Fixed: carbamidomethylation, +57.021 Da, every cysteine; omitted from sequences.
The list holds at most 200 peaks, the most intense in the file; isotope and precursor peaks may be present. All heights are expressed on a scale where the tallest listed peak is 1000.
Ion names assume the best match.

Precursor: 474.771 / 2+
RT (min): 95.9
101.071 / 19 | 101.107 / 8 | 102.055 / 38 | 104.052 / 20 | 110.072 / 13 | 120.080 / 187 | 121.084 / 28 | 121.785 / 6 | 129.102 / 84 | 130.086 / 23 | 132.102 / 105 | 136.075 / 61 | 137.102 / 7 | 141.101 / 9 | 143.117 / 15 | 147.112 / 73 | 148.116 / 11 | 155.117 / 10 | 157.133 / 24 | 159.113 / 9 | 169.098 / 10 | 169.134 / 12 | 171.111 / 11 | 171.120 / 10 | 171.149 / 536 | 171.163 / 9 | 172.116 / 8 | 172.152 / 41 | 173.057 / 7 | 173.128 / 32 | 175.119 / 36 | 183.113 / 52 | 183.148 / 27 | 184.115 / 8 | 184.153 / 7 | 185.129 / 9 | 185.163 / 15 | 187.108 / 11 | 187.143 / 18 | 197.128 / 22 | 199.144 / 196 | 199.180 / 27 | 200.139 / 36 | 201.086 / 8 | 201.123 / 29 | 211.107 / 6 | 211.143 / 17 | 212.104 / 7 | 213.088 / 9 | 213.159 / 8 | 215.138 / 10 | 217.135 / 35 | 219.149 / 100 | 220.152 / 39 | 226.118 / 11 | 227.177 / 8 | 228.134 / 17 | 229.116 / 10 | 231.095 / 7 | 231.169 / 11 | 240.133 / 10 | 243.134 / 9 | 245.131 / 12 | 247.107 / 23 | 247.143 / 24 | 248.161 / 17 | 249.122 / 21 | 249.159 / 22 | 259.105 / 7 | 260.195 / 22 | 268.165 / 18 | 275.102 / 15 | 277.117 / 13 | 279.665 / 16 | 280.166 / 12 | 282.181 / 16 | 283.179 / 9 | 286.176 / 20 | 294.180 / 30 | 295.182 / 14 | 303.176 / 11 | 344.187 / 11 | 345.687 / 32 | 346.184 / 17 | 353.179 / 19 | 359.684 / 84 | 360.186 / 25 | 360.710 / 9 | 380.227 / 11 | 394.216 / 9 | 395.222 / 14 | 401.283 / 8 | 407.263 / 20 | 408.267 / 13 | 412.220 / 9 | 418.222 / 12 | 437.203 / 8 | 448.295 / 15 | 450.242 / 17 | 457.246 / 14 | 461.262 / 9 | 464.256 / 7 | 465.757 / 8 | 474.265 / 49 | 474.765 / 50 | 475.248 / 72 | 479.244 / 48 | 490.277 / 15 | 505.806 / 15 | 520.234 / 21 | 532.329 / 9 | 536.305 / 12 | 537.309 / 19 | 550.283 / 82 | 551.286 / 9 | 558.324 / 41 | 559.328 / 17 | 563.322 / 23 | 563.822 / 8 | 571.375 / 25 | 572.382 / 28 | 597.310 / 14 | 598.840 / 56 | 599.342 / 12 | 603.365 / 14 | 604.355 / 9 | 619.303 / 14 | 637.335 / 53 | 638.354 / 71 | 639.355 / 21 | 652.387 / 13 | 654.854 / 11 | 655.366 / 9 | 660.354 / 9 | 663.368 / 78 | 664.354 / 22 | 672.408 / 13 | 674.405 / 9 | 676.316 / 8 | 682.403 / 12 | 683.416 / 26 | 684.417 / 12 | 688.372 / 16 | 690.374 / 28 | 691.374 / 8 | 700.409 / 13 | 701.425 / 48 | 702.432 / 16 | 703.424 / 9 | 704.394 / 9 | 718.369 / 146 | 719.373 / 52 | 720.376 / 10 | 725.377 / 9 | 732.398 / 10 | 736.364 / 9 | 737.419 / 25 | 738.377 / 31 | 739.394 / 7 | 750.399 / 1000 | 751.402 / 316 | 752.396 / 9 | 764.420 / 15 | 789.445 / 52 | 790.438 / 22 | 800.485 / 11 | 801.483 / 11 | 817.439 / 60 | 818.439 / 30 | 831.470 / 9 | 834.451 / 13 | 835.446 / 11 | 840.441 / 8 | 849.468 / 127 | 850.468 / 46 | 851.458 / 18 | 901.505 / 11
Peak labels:
| m/z | ion |
|---|---|
| 132.102 | y1 +L |
| 231.169 | y2 +V |
| 479.244 | y4 +PE[Cation:Na] |
| 550.283 | y5 +A |
| 663.368 | y6 +L |
| 750.399 | y7 +S |
| 849.468 | y8 +V |
| 199.144 | b2 +VV |
| 286.176 | b3 +S |
| 718.369 | b7 |
| 817.439 | b8 +V |
| 213.159 | y2-18 |
| 268.165 | b3-18 |
| 171.149 | a2 |
| 690.374 | a7 |
| 789.445 | a8 |
| 141.101 | int(AP-28) |
| 157.133 | int(LA-28) |
| 159.113 | int(VS-28) |
| 169.098 | int(AP) |
| 173.128 | int(SL-28) |
| 183.113 | int(SL-18) |
| 185.129 | int(LA) |
| 187.108 | int(VS) |
| 201.123 | int(SL) |
| 282.181 | int(LAP) |
| 172.152 | a2 isotope |
| 184.115 | int(SL-18) isotope |
| 551.286 | y5 isotope |
| 691.374 | a7 isotope |
| 719.373 | b7 isotope |
| 720.376 | b7 2nd isotope |
| 751.402 | y7 isotope |
| 818.439 | b8 isotope |
| 850.468 | y8 isotope |
Best hit: VVSLAPEVL + a sodium ion in place of a proton (+21.982 Da) (site open), high
Precursor neutral mass: 947.527 Da

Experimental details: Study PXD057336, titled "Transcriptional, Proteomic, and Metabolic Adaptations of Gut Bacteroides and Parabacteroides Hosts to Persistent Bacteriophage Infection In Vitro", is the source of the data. Peptides were produced with trypsin as the protease. Precursors were fragmented using HCD; instrument: Orbitrap Exploris 480.